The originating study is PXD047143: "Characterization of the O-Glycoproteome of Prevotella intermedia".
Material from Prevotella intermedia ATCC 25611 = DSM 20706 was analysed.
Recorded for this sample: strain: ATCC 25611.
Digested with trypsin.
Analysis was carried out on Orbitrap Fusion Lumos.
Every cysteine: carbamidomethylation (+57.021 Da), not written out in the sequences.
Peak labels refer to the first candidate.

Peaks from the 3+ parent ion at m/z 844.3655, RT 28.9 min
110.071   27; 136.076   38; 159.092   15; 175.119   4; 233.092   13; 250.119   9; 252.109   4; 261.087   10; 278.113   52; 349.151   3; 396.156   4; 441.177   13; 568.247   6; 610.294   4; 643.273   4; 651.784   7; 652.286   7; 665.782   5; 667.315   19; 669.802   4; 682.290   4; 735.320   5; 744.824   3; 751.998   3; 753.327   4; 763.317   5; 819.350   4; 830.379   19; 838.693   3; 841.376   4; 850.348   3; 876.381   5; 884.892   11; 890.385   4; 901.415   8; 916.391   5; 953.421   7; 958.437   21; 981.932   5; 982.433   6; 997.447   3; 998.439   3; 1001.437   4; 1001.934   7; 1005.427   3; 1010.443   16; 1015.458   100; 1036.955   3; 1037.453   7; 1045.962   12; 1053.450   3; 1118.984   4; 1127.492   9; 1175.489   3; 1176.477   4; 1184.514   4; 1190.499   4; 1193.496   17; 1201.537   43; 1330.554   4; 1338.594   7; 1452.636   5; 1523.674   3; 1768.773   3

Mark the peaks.
175.119 (y1); 610.294 (y6); 667.315 (y7); 830.379 (y8); 901.415 (y9); 958.437 (y10); 1015.458 (y11); 1201.537 (y12); 1338.594 (y13); 669.802 (y13++); 1452.636 (y14); 1523.674 (y15); 841.376 (y17++); 1768.773 (y18); 884.892 (y18++); 953.421 (y19++); 981.932 (y20++); 1010.443 (y21++); 1045.962 (y22++); 1127.492 (y23++); 751.998 (y23+++); 1184.514 (y24++); 278.113 (b2); 441.177 (b3); 763.317 (b7); 850.348 (b8); 1193.496 (b12); 1330.554 (b13); 665.782 (b13++); 997.447 (y11-H2O); 998.439 (y11-NH3); 876.381 (y18-NH3++); 1001.437 (y21-H2O++); 1001.934 (y21-NH3++); 1036.955 (y22-H2O++); 1037.453 (y22-NH3++); 1118.984 (y23-NH3++); 261.087 (b2-NH3); 1175.489 (b12-H2O); 1176.477 (b12-NH3); 250.119 (a2); 735.320 (a7); 838.693 (parent-NH3+++); 252.109 (internal NH); 349.151 (internal NYA); 110.071 (Imm-H); 136.076 (Imm-Y); 159.092 (Imm-W); 982.433 (y20++ M+1)

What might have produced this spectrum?
YNYAGGHSGTANHWGGAYGGSFGSR (very strong)